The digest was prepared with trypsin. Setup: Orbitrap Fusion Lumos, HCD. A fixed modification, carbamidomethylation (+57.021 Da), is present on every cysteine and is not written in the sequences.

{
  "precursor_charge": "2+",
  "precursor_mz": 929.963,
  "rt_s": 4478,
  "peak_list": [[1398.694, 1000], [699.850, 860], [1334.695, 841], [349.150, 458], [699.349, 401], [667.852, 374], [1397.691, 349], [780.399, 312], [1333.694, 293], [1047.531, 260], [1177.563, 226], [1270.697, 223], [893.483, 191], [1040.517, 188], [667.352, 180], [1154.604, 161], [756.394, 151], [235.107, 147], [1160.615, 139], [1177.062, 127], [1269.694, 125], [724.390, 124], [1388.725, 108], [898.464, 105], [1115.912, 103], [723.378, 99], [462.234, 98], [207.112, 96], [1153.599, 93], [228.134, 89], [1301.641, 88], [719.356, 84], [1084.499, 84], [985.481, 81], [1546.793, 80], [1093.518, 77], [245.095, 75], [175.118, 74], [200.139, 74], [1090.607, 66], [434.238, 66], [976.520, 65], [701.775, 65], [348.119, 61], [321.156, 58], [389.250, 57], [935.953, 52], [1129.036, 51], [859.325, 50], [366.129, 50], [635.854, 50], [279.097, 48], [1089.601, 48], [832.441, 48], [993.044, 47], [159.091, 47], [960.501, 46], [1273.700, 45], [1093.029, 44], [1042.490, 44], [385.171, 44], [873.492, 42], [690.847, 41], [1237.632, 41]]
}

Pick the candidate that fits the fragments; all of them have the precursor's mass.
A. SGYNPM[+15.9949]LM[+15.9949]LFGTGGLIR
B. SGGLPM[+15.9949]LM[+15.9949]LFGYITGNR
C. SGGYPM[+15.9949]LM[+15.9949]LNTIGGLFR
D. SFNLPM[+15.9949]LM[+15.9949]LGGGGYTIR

Option D: SFNLPM[+15.9949]LM[+15.9949]LGGGGYTIR.

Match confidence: confident
Ion assignments: 175.118 is y1 | 389.250 is y3 | 723.378 is y7 | 780.399 is y8 | 893.483 is y9 | 1040.517 is y10 | 1153.599 is y11 | 1397.691 is y13 | 699.349 is y13 2+ | 235.107 is b2 | 349.150 is b3 | 462.234 is b4 | 976.520 is y10-CH4SO | 1089.601 is y11-CH4SO | 1333.694 is y13-CH4SO | 667.352 is y13-CH4SO 2+ | 207.112 is a2 | 321.156 is a3 | 434.238 is a4 | 228.134 is int. LGG